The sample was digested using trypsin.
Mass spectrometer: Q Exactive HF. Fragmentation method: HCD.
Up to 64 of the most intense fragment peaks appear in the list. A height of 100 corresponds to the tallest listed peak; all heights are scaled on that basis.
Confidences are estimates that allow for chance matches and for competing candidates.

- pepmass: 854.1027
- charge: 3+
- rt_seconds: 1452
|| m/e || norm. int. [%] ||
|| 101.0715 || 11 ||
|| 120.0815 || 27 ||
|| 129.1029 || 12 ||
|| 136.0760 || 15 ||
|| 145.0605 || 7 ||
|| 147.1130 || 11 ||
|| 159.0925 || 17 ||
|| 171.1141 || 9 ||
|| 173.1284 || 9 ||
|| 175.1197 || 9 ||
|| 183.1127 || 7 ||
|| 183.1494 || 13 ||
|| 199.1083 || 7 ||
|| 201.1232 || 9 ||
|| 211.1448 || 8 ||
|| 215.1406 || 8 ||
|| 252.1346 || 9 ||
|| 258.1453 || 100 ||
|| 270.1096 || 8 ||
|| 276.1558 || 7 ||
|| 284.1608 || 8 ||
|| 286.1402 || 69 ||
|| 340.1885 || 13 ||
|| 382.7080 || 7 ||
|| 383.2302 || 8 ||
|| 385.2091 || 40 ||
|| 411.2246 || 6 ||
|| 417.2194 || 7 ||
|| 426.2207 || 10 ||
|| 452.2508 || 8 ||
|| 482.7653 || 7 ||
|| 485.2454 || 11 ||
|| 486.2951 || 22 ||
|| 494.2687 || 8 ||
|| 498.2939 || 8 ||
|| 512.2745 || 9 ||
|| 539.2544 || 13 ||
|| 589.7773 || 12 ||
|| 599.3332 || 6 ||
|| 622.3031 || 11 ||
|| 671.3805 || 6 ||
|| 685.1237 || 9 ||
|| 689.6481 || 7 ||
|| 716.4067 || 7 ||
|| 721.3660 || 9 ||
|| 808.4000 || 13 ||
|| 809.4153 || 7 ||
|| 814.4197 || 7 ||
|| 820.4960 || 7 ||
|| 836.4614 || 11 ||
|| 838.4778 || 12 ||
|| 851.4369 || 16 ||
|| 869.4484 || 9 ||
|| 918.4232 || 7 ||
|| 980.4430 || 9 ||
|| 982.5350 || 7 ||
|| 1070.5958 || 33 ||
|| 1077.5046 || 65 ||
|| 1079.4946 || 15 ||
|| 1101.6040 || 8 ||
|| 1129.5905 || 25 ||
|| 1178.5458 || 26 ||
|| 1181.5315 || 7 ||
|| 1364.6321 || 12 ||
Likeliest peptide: GDIVLTQSPATLSVTPGDSVSLSC[+57.0215]R
Match confidence: 99%
Calculated monoisotopic mass: 2559.2850 Da; Error: +0.5 ppm; Precursor neutral mass: 2559.286 Da; Stretches of unproven order: G1-I3, Q7-S8, P9-A10, T11-L12, S13-V14, G17-D18, S21-C24
Assignments: a3 at 258.1453 | b3 at 286.1402 | y10 at 1077.5046 | b4 at 385.2091 | y11 at 1178.5458 | y22-17^2 at 1129.5905 | y10^2 at 539.2544 | y7 at 808.4000 | y11^2 at 589.7773 | y13 at 1364.6321 | y5 at 622.3031 | Imm-Q at 101.0715 | internal-LS at 201.1232 | internal-LS-28 at 173.1284 | y1 at 175.1197 | y9 at 980.4430 | y6 at 721.3660 | internal-TP-28 at 171.1141 | internal-PATL at 383.2302 | b5 at 498.2939 | internal-LT at 215.1406 | internal-PGD at 270.1096 | a2 at 145.0605 | b8 at 814.4197 | internal-LS-18 at 183.1127 | b10 at 982.5350 | internal-TP at 199.1083 | b6 at 599.3332